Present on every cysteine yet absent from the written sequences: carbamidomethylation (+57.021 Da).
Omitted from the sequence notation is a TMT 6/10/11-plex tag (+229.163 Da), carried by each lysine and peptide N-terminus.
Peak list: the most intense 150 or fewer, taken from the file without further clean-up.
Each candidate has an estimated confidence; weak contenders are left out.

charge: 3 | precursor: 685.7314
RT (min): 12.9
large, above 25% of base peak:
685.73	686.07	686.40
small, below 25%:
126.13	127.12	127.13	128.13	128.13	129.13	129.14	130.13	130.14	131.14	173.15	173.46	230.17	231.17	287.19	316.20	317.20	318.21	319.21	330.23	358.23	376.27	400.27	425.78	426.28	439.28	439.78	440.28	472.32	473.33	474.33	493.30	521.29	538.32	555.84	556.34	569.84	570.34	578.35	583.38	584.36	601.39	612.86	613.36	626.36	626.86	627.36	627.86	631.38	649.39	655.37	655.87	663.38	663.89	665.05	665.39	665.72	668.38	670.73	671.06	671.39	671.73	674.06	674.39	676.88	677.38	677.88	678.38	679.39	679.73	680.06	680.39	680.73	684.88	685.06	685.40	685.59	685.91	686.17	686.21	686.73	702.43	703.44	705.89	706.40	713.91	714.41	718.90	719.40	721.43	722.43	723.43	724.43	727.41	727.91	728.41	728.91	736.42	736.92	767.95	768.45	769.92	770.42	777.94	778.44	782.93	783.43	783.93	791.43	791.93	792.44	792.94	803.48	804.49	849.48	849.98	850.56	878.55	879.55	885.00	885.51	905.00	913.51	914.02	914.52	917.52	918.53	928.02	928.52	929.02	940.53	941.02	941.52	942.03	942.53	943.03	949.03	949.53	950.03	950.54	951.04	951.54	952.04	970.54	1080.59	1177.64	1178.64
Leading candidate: GAYKPYNTTQPK (prob. 99%)
Chemical formula: C86[13C]12H154N19[15N]3O25 | Theoretical neutral mass: 2054.1769 Da | Precursor mass error: -2.2 ppm | Explained intensity: 75%
Assigned peaks: 126.13 reporter, 127.12 reporter, 127.13 reporter, 128.13 reporter, 128.13 reporter, 129.13 reporter, 129.14 reporter, 130.13 reporter, 130.14 reporter, 131.14 reporter, 230.17 intact tag, 231.17 intact tag iso1, 287.19 b1, 330.23 a2, 358.23 b2, 376.27 y1, 439.78 b4^2, 440.28 b4^2 iso1, 473.33 y2, 474.33 y2 iso1, 493.30 a3, 521.29 b3, 569.84 b6^2, 570.34 b6^2 iso1, 583.38 y3-H2O, 584.36 y3-NH3, 601.39 y3, 626.86 b7^2, 627.36 b7^2 iso1, 627.86 b7^2 iso2, 668.38 b8-H2O^2, 677.38 b8^2, 677.88 b8^2 iso1, 678.38 b8^2 iso2, 679.73 parent-H2O^3, 680.06 parent-NH3^3, 680.39 parent-NH3^3 iso1, 680.73 parent-NH3^3 iso2, 685.73 parent^3, 686.07 parent^3 iso1, 686.40 parent^3 iso2, 686.73 parent^3 iso3, 702.43 y4, 703.44 y4 iso1, 718.90 b9-H2O^2, 719.40 b9-H2O^2 iso1, 727.91 b9^2, 728.41 b9^2 iso1, 728.91 b9^2 iso2, 767.95 y9^2, 768.45 y9^2 iso1, 782.93 b10-H2O^2, 783.43 b10-H2O^2 iso1, 783.93 b10-H2O^2 iso2, 791.93 b10^2, 792.44 b10^2 iso1, 792.94 b10^2 iso2, 803.48 y5, 804.49 y5 iso1, 849.48 y10^2, 849.98 y10^2 iso1, 850.56 a4, 878.55 b4, 879.55 b4 iso1, 885.00 y11^2, 885.51 y11^2 iso1, 917.52 y6, 918.53 y6 iso1, 1080.59 y7, 1177.64 y8, 1178.64 y8 iso1

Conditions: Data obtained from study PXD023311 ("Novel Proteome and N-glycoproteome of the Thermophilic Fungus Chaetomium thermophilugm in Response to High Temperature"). Species: Thermochaetoides thermophila. Sample conditions: strain: CGMCC 3.17990; material: mycelium; medium: CCM medium; time: 3 days growth; temperature: 30, 50 and 55 °C mixed in one TMT set; fraction: 7. The proteins were cleaved with trypsin. The fragmentation method was HCD, and the measurements were made on Q Exactive Plus.